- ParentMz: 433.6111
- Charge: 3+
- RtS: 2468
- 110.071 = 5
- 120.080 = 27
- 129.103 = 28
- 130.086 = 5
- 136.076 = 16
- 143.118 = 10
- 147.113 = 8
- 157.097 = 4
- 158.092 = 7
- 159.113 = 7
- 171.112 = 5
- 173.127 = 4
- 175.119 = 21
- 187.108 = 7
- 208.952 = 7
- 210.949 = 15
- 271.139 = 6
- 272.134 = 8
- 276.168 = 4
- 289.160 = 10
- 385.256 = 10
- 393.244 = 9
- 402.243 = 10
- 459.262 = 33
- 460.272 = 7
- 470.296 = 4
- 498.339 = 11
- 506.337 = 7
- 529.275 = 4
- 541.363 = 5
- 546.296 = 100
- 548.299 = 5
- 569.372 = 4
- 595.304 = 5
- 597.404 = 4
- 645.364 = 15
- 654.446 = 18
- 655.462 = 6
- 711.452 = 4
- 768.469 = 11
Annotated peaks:
m/z 175.119: y1
m/z 289.160: y2
m/z 402.243: y3
m/z 459.262: y4
m/z 546.296: y5
m/z 645.364: y6
m/z 654.446: b6
m/z 158.092: y1-NH3
m/z 272.134: y2-NH3
m/z 529.275: y5-NH3
m/z 143.118: internal-GL-CO
m/z 159.113: internal-SV-CO
m/z 171.112: internal-GL
m/z 187.108: internal-SV
Leading candidate: LKLLSVVSGLNR, probability 0.99
Molecular formula: C58H107N17O16
Calculated monoisotopic mass: 1297.8082 Da
Mass error: +2.5 ppm
Explained intensity: 54%
Neutral mass: 1297.811 Da
Stretches of unproven order: L1-V6

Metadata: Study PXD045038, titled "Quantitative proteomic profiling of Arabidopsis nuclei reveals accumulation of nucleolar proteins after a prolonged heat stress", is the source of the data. The sample was obtained from Arabidopsis thaliana. Proteolysis was carried out with trypsin. The peptides were measured on Q Exactive Plus.